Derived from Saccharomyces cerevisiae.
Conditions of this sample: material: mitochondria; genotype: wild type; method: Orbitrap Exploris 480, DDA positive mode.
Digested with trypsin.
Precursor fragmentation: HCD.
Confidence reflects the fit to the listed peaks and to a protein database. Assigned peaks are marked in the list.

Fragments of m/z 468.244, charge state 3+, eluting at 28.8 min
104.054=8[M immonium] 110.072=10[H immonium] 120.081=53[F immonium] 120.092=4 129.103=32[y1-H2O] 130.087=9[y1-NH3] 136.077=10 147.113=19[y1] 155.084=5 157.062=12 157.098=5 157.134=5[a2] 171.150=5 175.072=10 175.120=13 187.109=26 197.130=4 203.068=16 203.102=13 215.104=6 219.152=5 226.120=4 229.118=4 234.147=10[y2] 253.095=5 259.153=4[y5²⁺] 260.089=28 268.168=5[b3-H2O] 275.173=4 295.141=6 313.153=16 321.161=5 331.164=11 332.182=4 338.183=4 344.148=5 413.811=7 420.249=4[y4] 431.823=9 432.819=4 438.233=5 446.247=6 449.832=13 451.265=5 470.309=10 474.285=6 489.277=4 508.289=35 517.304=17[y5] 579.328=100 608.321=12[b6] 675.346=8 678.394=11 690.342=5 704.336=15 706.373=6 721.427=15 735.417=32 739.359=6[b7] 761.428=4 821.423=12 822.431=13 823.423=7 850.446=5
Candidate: LATHANMFPSVSK
P(correct): 85%
Monoisotopic mass: 1401.7075 Da | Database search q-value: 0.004 | Protein match: Homocitrate dehydratase, mitochondrial (ACO2, P39533) | Position in protein: 14-26 | Species: Saccharomyces cerevisiae